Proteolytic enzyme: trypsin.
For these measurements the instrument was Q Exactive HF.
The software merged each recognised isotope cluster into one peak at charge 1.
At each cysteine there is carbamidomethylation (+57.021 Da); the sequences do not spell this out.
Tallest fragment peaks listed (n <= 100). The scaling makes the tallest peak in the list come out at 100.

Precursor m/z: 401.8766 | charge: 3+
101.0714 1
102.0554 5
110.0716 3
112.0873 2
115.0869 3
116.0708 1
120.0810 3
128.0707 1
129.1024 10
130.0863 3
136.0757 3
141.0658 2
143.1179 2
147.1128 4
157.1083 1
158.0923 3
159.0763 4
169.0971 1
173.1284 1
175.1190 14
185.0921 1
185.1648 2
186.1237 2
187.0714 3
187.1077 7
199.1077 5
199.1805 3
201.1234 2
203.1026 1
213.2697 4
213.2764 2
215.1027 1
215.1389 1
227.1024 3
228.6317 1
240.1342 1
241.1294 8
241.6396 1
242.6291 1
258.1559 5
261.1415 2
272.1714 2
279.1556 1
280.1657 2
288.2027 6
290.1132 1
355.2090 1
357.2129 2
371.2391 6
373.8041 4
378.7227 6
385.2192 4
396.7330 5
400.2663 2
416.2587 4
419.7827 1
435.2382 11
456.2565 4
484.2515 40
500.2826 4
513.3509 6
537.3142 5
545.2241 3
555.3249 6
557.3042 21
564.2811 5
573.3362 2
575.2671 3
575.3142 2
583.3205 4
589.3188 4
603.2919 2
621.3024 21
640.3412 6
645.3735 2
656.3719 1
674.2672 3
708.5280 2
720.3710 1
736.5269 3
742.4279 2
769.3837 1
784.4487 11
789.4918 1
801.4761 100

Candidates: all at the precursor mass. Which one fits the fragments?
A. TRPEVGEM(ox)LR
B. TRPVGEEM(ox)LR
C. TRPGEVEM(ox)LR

A, which is TRPEVGEM(ox)LR. b and y ions with a match: 13 for A, 8 for B and 8 for C.

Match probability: 0.99
Marked peaks: 102.06 immonium E | 112.09 immonium R-NH3 | 157.11 y1-H2O | 158.09 y1-NH3 | 175.12 y1 | 241.13 b2-NH3 | 242.63 b4^2+ | 258.16 b2 | 288.20 y2 | 355.21 b3 | 371.24 y3-CH4SO | 435.24 y3 | 456.26 a4 | 484.25 b4 | 500.28 y4-CH4SO | 555.32 a5 | 557.30 y5-CH4SO | 564.28 y4 | 583.32 b5 | 603.29 y5-H2O | 621.30 y5 | 640.34 b6 | 656.37 y6-CH4SO | 720.37 y6 | 769.38 b7